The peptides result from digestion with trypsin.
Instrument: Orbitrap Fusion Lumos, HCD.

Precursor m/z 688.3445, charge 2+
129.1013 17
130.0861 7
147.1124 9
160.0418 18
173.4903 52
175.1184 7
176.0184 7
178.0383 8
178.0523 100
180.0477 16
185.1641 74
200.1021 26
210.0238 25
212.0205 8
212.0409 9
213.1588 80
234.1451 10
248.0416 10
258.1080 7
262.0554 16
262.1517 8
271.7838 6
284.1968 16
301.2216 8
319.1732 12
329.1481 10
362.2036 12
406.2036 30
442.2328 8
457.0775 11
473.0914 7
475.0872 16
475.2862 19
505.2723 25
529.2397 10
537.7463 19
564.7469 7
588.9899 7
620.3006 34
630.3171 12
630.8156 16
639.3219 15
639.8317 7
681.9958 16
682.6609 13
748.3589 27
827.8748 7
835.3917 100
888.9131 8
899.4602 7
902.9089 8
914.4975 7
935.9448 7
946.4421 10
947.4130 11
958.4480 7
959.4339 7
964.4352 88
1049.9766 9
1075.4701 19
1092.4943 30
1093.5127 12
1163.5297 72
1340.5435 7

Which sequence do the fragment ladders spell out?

A precursor at m/z 688.3445 with charge 2+ means a neutral mass of 1374.674 Da.

With water plus a proton (19.018) as the starting point, the y ladder from the C-terminus reads:
y1 175.1184: +156.1006 = R
y2 262.1517: +87.0333 = S
y3 319.1732: +57.0215 = G
y4 406.2036: +87.0304 = S
y5 505.2723: +99.0687 = V
y6 620.3006: +115.0283 = D
y7 748.3589: +128.0583 = Q
y8 835.3917: +87.0328 = S
y9 964.4352: +129.0435 = E
y10 1092.4943: +128.0591 = Q
y11 1163.5297: +71.0354 = A
Gap between the last y ion and the whole peptide (MH+): 212.15 = possibly L/I + V (order not shown)

b series, reading in from the N-terminus, initial value a proton (1.007):
b2 213.1588: +212.1515 = possibly L/I + V (order not shown)
b3 284.1968: +71.0380 = A

From these steps alone: [212.1515]AQESQDVSGSR.

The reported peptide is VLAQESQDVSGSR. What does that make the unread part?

Gap 212.1515 -> VL (212.152)
The peptide's calculated mass is 1374.674 Da.

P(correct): 0.99
Annotation: 175.1184 y1, 185.1641 a2, 200.1021 int. AQ, 213.1588 b2, 258.1080 int. QE, 262.1517 y2, 284.1968 b3, 319.1732 y3, 329.1481 int. AQE, 406.2036 y4, 442.2328 int. LAQE, 505.2723 y5, 537.7463 y10-18^2, 620.3006 y6, 748.3589 y7, 835.3917 y8, 947.4130 y9-17, 964.4352 y9, 1075.4701 y10-17, 1092.4943 y10, 1163.5297 y11